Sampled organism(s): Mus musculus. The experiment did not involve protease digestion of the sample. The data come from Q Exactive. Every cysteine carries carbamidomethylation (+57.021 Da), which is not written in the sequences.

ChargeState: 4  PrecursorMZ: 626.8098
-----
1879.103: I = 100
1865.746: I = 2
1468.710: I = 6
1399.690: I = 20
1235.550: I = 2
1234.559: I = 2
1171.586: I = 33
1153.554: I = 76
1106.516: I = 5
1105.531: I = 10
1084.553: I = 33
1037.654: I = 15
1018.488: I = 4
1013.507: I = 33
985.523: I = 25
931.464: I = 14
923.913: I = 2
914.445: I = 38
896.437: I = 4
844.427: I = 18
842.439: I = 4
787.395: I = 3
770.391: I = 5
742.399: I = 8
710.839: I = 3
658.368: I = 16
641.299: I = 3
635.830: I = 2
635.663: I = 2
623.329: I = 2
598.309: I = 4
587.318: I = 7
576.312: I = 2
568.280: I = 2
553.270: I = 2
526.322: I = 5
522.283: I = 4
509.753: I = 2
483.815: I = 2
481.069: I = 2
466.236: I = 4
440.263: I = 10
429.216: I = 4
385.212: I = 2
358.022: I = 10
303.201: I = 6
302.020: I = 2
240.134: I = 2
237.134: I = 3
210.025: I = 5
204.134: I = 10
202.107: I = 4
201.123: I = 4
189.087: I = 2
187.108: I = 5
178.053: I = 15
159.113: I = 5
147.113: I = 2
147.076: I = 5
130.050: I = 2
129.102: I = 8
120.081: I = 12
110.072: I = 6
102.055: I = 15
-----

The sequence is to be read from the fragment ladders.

The 4+ precursor ion, m/z 626.8098, has neutral mass 2503.210 Da.

y series from the C-terminal end, starting value H2O + H+ (19.018):
y1 147.113: +128.095 = K
y2 204.134: +57.021 = G
y3 303.201: +99.067 = V
y4 440.263: +137.062 = H
y6 658.368: +218.105 = possibly A + F (order not shown)
y7 787.395: +129.027 = E
y8 844.427: +57.032 = G
y9 931.464: +87.037 = S
y10 1018.488: +87.024 = S
y11 1105.531: +87.043 = S
y12 1234.559: +129.028 = E
Step from the final y ion to the whole peptide (MH+): 1269.66 = an unresolved gap

With a proton (1.007) as the starting point, the b ladder from the N-terminus reads:
b(n) 385.212: +384.205 = an unresolved gap
b(n) 522.283: +137.071 = H
b(n) 623.329: +101.046 = T
b(n) 770.391: +147.062 = F
b(n) 914.445: +144.054 = possibly G + S (order not shown)
b(n) 1013.507: +99.062 = V
b(n) 1084.553: +71.046 = A
b(n) 1171.586: +87.033 = S
b(n) 1399.690: +228.104 = possibly D + L/I, or E + V, or M + P, or N + N (order not shown)

The complement of y 1234.559 lies 99.08 from b 1171.586: V

The steps fix {384.205}HTF{144.054}VASVESSSGE{218.105}HVGK, where a mass stands for residues that they leave open.

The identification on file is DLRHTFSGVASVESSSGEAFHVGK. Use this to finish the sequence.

DLR weighs 384.212, for the gap of 384.205.
SG weighs 144.053, for the gap of 144.054.
AF weighs 218.106, for the gap of 218.105.
Calculated mass 2503.209 Da; observed 2503.210 Da.

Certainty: confident
Interpreted peaks: y1 = 147.113, y2 = 204.134, y3 = 303.201, y4 = 440.263, y6 = 658.368, y7 = 787.395, y8 = 844.427, y9 = 931.464, y9²⁺ = 466.236, y10 = 1018.488, y10²⁺ = 509.753, y11 = 1105.531, y11²⁺ = 553.270, y12 = 1234.559, y14²⁺ = 710.839, b3 = 385.212, b4 = 522.283, b5 = 623.329, b6 = 770.391, b7²⁺ = 429.216, b8 = 914.445, b9 = 1013.507, b10 = 1084.553, b11 = 1171.586, b12²⁺ = 635.830, b13 = 1399.690, y1-H2O = 129.102, y2-NH3 = 187.108, b8-H2O = 896.437, b11-H2O = 1153.554, b14-H2O = 1468.710, a2 = 201.123, a6 = 742.399, a9 = 985.523, int(HV) = 237.134, immonium E = 102.055, immonium H = 110.072, immonium F = 120.081